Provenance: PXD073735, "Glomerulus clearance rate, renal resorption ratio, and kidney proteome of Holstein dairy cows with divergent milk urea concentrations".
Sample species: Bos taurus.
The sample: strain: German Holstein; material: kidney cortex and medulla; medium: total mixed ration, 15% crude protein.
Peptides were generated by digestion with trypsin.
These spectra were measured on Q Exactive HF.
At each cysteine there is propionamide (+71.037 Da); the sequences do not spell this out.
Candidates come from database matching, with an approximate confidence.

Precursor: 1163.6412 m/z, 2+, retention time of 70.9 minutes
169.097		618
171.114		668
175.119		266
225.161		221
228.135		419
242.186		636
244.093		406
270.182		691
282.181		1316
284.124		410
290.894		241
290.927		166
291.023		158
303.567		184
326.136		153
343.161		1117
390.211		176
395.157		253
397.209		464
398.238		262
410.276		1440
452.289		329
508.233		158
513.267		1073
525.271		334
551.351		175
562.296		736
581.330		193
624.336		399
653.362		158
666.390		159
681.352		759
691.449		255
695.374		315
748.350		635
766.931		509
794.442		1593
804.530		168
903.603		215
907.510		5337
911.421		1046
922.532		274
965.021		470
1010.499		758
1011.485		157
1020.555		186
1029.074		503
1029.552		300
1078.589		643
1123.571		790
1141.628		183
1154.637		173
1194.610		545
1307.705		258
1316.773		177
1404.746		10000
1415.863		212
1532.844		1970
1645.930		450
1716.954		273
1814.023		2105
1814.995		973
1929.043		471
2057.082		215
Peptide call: AVVQDPALKPLALVYGEATSQR (99%)
Modifications: none; Monoisotopic mass: 2325.2692 Da; Explained intensity: 88%; Species: Bos taurus; Observed mass: 2325.268 Da; Residues whose order the peaks leave open: A1-V2, G16-E17, A18-T19, S20-Q21
Ion assignments:
169.097		618 <int PA>
171.114		668 <b2+>
175.119		266 <y1+>
225.161		221 <?>
228.135		419 <int VQ>
242.186		636 <a3+>
244.093		406 <int QD>
270.182		691 <b3+>
282.181		1316 <int PAL>
284.124		410 <int DPA>
290.894		241 <?>
290.927		166 <?>
291.023		158 <?>
303.567		184 <?>
326.136		153 <?>
343.161		1117 <int VQD>
390.211		176 <y3+>
395.157		253 <?>
397.209		464 <int DPAL>
398.238		262 <b4+>
410.276		1440 <int PALK>
452.289		329 <?>
508.233		158 <?>
513.267		1073 <b5+>
525.271		334 <?>
551.351		175 <?>
562.296		736 <y5+>
581.330		193 <?>
624.336		399 <?>
653.362		158 <a7+>
666.390		159 <?>
681.352		759 <b7+>
691.449		255 <?>
695.374		315 <?>
748.350		635 <y7+>
766.931		509 <y14++>
794.442		1593 <b8+>
804.530		168 <?>
903.603		215 <?>
907.510		5337 <y17++>
911.421		1046 <y8+>
922.532		274 <b9+>
965.021		470 <y18++>
1010.499		758 <y9+>
1011.485		157 <?>
1020.555		186 <y19-NH3++>
1029.074		503 <y19++>
1029.552		300 <?>
1078.589		643 <y20++>
1123.571		790 <y10+>
1141.628		183 <?>
1154.637		173 <parent-H2O++>
1194.610		545 <y11+>
1307.705		258 <y12+>
1316.773		177 <b13+>
1404.746		10000 <y13+>
1415.863		212 <b14+>
1532.844		1970 <y14+>
1645.930		450 <y15+>
1716.954		273 <y16+>
1814.023		2105 <y17+>
1814.995		973 <?>
1929.043		471 <y18+>
2057.082		215 <y19+>